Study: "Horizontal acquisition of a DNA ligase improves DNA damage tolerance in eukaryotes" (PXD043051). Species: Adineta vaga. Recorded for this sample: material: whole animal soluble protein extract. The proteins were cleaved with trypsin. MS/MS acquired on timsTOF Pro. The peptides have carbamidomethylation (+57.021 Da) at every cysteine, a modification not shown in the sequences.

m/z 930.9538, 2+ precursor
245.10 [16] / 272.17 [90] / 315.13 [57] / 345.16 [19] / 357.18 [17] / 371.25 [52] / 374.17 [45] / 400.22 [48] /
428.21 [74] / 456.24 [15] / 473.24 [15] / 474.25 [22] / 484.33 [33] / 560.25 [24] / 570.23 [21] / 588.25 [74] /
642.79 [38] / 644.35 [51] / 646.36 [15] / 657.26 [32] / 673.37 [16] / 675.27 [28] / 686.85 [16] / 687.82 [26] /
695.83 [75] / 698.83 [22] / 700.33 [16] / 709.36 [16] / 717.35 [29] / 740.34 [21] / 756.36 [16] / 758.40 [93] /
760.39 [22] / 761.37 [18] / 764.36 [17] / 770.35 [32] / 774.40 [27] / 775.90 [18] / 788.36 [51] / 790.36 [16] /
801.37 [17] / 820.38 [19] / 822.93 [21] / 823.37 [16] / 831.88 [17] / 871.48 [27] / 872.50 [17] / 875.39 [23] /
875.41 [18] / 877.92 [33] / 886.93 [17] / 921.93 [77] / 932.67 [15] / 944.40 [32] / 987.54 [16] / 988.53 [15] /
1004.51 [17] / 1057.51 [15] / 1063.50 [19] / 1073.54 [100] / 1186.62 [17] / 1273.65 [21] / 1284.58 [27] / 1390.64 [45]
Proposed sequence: AGDAICSLSDINCIVPR (50%); AGDAICSLSDINCLVPR (50%)
Observed mass: 1859.893 Da
Interpreted peaks for the leading candidate:
245.10 [16] [?] / 272.17 [90] [y2] / 315.13 [57] [b4] / 345.16 [19] [int AIC] / 357.18 [17] [int GDAI] / 371.25 [52] [y3] / 374.17 [45] [?] / 400.22 [48] [a5] /
428.21 [74] [b5] / 456.24 [15] [?] / 473.24 [15] [?] / 474.25 [22] [?] / 484.33 [33] [y4] / 560.25 [24] [a6] / 570.23 [21] [b6-H2O] / 588.25 [74] [b6] /
642.79 [38] [?] / 644.35 [51] [y5] / 646.36 [15] [?] / 657.26 [32] [b7-H2O] / 673.37 [16] [?] / 675.27 [28] [b7] / 686.85 [16] [?] / 687.82 [26] [?] /
695.83 [75] [?] / 698.83 [22] [?] / 700.33 [16] [?] / 709.36 [16] [?] / 717.35 [29] [y12^2] / 740.34 [21] [?] / 756.36 [16] [?] / 758.40 [93] [y6] /
760.39 [22] [?] / 761.37 [18] [?] / 764.36 [17] [?] / 770.35 [32] [b8-H2O] / 774.40 [27] [?] / 775.90 [18] [?] / 788.36 [51] [b8] / 790.36 [16] [?] /
801.37 [17] [?] / 820.38 [19] [?] / 822.93 [21] [?] / 823.37 [16] [?] / 831.88 [17] [?] / 871.48 [27] [y7] / 872.50 [17] [?] / 875.39 [23] [b9] /
875.41 [18] [?] / 877.92 [33] [?] / 886.93 [17] [y16-NH3^2] / 921.93 [77] [p-H2O^2] / 932.67 [15] [?] / 944.40 [32] [?] / 987.54 [16] [?] / 988.53 [15] [?] /
1004.51 [17] [?] / 1057.51 [15] [?] / 1063.50 [19] [?] / 1073.54 [100] [y9] / 1186.62 [17] [y10] / 1273.65 [21] [y11] / 1284.58 [27] [?] / 1390.64 [45] [?]